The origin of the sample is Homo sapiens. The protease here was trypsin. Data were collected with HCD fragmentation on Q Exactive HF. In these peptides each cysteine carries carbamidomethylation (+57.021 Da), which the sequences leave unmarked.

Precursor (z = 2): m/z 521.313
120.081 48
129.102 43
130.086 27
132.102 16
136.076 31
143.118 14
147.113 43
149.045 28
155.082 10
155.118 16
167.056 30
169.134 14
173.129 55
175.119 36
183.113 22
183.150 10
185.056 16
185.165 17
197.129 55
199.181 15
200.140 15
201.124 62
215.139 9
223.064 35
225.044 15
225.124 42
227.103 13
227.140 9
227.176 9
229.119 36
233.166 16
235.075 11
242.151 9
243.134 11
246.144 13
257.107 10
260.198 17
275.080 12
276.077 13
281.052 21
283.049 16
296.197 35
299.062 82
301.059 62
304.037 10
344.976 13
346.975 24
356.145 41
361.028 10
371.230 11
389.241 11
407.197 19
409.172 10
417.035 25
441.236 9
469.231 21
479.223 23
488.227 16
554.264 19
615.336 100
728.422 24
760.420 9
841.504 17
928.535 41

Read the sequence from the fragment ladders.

At charge 2+, a precursor m/z of 521.313 gives a neutral mass of 1040.611 Da.

Series: y; read from: C-terminus; start: water plus a proton (19.018):
y1 147.113: +128.095 = K
y2 260.198: +113.085 = L/I
y3 389.241: +129.043 = E
y5 615.336: +226.095 = a gap (could be E + P, in either order)
y6 728.422: +113.086 = L/I
y7 841.504: +113.082 = L/I
y8 928.535: +87.031 = S
Between the last y ion and the whole peptide (MH+): 113.08 = L/I

Partial sequence: LSLL[226.095]ELK. Mass does not tell L from I, so L stands for either.

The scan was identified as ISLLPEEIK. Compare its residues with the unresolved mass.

PE weighs 226.095, for the gap of 226.095.
Whole peptide: calculated 1040.612 Da, measured 1040.611.

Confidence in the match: 99%
Peaks accounted for:
147.113	y1
260.198	y2
389.241	y3
615.336	y5
728.422	y6
841.504	y7
928.535	y8
201.124	b2
129.102	y1-H2O
130.086	y1-NH3
371.230	y3-H2O
183.113	b2-H2O
296.197	b3-H2O
173.129	a2
356.145	internal PEE
469.231	internal LPEE